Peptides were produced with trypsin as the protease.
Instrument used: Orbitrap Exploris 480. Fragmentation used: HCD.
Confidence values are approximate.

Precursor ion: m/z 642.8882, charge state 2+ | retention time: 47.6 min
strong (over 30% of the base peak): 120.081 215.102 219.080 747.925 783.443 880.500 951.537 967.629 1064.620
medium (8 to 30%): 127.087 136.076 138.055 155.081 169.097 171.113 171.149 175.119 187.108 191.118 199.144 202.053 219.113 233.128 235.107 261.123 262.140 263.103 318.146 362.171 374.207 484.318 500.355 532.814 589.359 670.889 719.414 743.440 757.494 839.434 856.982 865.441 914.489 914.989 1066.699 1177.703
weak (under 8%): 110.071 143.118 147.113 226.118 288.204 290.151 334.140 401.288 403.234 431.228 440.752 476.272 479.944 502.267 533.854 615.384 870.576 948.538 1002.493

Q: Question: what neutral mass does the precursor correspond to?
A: The expression (m/z − 1.00728) × 2 evaluates to 1283.762 Da.

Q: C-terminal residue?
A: It is arginine (R).

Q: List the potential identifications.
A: AM[Oxidation]VPLSGIVLLR
Match confidence: high, 99%

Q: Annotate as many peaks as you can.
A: 155.081 b2-CH4SO | 175.119 y1 | 219.080 b2 | 288.204 y2 | 290.151 a3 | 318.146 b3 | 401.288 y3 | 484.318 y9++ | 500.355 y4 | 533.854 y10++ | 757.494 y7 | 870.576 y8 | 967.629 y9 | 1066.699 y10

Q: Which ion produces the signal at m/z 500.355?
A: Ion: y4. m/z: 500.355. Corresponds to the last 4 residues (VLLR), charge 1+.